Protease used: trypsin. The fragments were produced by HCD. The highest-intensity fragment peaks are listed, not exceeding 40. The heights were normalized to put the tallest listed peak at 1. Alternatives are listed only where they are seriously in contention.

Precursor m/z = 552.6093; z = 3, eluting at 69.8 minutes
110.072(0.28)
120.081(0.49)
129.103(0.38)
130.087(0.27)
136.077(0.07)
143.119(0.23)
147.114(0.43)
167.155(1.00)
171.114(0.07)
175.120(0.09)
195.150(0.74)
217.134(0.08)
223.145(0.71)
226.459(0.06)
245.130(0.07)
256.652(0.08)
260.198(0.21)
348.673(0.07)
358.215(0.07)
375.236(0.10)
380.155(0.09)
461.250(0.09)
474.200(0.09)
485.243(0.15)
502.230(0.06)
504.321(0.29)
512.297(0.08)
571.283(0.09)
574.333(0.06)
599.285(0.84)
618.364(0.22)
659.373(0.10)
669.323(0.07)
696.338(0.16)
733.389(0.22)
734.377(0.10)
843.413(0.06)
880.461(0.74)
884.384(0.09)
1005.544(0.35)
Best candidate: GIEYEAIFEDLTQK
Probability correct: 60%
Observed mass: 1654.806 Da
Explained peaks: 120.081 (imm F) | 147.114 (y1) | 129.103 (y1-H2O) | 130.087 (y1-NH3) | 143.119 (a2) | 136.077 (imm Y) | 358.215 (y3-H2O) | 171.114 (b2)